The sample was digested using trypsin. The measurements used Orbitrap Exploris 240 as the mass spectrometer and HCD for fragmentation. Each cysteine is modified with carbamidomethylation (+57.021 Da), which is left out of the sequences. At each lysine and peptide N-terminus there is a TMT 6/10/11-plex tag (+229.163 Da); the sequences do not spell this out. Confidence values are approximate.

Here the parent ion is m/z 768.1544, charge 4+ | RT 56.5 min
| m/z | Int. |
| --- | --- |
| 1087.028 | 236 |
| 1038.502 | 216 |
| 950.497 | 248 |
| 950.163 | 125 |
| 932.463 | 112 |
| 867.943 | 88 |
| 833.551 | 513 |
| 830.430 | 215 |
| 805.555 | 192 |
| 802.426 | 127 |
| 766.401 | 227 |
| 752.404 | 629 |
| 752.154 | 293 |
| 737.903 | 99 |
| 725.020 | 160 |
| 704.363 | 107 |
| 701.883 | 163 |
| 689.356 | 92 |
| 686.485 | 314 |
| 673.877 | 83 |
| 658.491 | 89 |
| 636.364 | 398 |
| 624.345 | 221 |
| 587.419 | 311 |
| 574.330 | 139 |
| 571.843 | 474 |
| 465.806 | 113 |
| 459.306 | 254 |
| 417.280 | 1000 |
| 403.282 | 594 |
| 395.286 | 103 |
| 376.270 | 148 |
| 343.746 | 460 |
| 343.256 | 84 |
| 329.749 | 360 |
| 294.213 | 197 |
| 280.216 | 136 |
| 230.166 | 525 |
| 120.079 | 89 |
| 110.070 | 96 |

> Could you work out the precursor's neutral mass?
Using (m/z − 1.00728) × 4, the mass is 3068.588 Da.

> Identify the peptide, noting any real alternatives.
KVFPPDEMEQVSNKDDM(+15.99)K - very strong, 99%

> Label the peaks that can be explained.
120.079 (immonium F), 230.166 (intact tag), 294.213 (b(1)(2+)), 343.746 (b(2)(2+)), 376.270 (y(1)), 417.280 (b(3)(2+)), 459.306 (y(2)-CH4SO), 465.806 (b(4)(2+)), 571.843 (b(6)(2+)), 574.330 (y(3)-CH4SO), 587.419 (b(1)), 636.364 (b(7)(2+)), 658.491 (a(2)), 686.485 (b(2)), 689.356 (y(4)-CH4SO), 701.883 (b(8)(2+)), 752.154 (prec-CH4SO(4+)), 752.404 (prec-CH4SO(4+) M+1), 766.401 (b(9)(2+)), 805.555 (a(3)), 830.430 (b(10)(2+)), 833.551 (b(3))

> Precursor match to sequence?
Against the calculated m/z of 768.1656, the error is -14.6 ppm.

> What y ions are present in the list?
y1.